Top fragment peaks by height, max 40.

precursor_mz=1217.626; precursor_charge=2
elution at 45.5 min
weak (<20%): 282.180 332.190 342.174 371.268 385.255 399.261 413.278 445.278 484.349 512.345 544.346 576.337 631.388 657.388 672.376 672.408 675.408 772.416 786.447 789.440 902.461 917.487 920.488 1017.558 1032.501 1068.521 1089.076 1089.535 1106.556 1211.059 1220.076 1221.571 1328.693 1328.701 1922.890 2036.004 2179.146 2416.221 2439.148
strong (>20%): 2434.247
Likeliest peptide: VSLVIYNMGEPNTVMNQVLQGK (confidence 99%)
Mods: none | Calculated mass: 2433.2396 Da | Cleavages seen: 11 of 21 | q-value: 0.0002 | Protein's organism: Caulobacter vibrioides | Precursor neutral mass: 2433.237 Da | Order not fixed by the main ion series: V1-V4, N7-M8, G9-E10, P11-V14, Q20-K22
Explained peaks: 2434.247 = p, 1106.556 = b10, 512.345 = b5, 917.487 = y8, 920.488 = b8, 675.408 = b6, 544.346 = y5, 445.278 = y4, 1328.701 = y12, 332.190 = y3, 399.261 = b4, 2036.004 = y18, 484.349 = a5, 1089.535 = b10-NH3, 786.447 = y7, 413.278 = int(SLVI), 371.268 = a4, 282.180 = b3-H2O, 672.408 = y6

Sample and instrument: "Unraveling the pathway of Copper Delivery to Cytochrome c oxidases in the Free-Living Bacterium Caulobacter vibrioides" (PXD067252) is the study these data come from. organism=Caulobacter vibrioides NA1000. Experimental condition: strain: NA1000; material: whole cells. Enzymatic digestion was performed using trypsin. Measured on timsTOF Pro.